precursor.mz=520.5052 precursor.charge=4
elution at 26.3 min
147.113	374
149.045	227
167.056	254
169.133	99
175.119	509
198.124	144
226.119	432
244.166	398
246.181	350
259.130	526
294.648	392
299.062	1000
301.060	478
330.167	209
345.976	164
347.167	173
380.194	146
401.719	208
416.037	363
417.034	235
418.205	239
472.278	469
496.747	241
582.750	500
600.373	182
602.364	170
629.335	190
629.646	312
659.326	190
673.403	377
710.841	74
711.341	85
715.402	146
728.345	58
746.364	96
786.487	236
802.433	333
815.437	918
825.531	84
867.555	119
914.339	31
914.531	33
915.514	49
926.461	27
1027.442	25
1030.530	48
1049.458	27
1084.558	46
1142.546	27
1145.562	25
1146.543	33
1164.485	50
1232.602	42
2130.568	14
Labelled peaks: 147.113: y1 +K | 246.181: y2 +V | 472.278: y4 +PE | 600.373: y5 +K | 715.402: y6 +D | 802.433: y7 +S | 401.719: y7++ | 915.514: y8 +L | 1145.562: y10 +DD | 1232.602: y11 +S | 710.841: y13++ +ST | 380.194: b3 +HLE | 259.130: b4++ +H | 294.648: b5++ +A | 659.326: b6 +A | 330.167: b6++ | 746.364: b7 +S | 1049.458: b10 +TSD | 1164.485: b11 +D | 582.750: b11++ | 728.345: b7-H2O | 711.341: y13++ M+1
Sequences that fit:
1. HLEHAASTSDDLSDKPEVK	confident, 99%
Elemental formula: C87H139N25O34
Calculated monoisotopic mass: 2077.9916 Da
Bonds covered: 15 of 18
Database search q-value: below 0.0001
Species: Mus musculus
Order not fixed by the main ion series: H1-E3, P16-E17

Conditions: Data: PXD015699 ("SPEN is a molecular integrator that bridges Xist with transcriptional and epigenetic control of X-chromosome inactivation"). The sample was obtained from Mus musculus. Experimental condition: material: nuclear extract; extract: GFP-trap immunoprecipitate. Digestion was done with trypsin. The fragmentation method was HCD, and the measurements were made on Q Exactive HF-X.